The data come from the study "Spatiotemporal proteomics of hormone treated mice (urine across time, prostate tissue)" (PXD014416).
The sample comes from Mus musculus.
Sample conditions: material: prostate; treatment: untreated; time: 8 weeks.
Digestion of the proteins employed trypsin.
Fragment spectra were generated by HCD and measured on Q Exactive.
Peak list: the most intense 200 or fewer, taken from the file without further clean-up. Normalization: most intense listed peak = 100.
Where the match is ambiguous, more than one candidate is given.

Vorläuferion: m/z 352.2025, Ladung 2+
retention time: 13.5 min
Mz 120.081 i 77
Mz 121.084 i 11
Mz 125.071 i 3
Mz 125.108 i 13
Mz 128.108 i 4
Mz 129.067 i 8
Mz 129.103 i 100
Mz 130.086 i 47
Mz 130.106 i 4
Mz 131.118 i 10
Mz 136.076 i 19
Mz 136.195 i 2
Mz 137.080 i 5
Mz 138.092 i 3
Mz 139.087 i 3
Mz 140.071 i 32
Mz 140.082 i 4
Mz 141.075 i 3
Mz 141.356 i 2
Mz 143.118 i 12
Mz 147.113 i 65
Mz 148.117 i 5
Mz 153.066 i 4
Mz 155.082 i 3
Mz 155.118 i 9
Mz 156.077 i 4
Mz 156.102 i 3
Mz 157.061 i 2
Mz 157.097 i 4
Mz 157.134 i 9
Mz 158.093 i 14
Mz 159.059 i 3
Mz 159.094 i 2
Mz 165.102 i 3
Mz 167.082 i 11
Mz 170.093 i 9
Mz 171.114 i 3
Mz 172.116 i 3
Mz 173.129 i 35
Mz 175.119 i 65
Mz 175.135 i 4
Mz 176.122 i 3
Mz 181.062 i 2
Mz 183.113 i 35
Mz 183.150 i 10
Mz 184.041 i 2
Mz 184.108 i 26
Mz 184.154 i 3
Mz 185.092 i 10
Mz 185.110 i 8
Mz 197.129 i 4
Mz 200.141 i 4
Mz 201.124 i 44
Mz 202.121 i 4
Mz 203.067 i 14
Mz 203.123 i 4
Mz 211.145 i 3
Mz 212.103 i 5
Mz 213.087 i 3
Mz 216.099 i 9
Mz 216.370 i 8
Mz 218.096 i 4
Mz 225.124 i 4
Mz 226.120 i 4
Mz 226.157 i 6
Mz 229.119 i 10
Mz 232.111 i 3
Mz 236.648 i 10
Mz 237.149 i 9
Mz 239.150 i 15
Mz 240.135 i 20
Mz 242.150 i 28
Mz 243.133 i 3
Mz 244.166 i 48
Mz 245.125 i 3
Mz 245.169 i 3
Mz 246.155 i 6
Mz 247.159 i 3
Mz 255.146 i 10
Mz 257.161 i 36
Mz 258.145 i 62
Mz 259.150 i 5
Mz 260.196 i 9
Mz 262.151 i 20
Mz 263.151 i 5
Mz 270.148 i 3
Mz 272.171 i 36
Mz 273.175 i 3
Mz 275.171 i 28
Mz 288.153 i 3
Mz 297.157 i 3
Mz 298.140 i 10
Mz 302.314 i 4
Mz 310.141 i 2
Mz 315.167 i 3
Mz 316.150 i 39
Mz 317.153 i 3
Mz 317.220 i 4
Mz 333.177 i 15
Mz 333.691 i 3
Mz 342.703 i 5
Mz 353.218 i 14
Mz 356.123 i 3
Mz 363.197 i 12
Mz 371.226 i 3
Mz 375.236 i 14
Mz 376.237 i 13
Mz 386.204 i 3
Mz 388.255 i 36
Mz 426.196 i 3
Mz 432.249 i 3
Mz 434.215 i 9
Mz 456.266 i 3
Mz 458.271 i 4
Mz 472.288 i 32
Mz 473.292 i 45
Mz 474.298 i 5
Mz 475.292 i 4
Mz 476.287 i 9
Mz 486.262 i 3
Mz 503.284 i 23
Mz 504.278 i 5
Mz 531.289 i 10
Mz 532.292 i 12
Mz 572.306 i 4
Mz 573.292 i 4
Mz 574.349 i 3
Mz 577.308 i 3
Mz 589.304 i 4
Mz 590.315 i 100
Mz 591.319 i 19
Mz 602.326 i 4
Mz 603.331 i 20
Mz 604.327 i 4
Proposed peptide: LSDAVAK (prob. 0.80); or SLDIGAK (prob. 0.10)
Observed mass: 702.390 Da
Peak assignments, assuming the first: 129.103 -> y1-H2O; 130.086 -> y1-NH3; 130.106 -> y1-H2O M+1; 147.113 -> y1; 148.117 -> y1 M+1; 173.129 -> a2; 183.113 -> b2-H2O; 200.141 -> y2-H2O; 201.124 -> b2; 242.150 -> internal AVA; 288.153 -> a3; 298.140 -> b3-H2O; 316.150 -> b3; 317.153 -> b3 M+1; 317.220 -> y3; 371.226 -> y4-NH3; 388.255 -> y4; 503.284 -> y5; 572.306 -> y6-H2O; 573.292 -> y6-NH3; 590.315 -> y6; 591.319 -> y6 M+1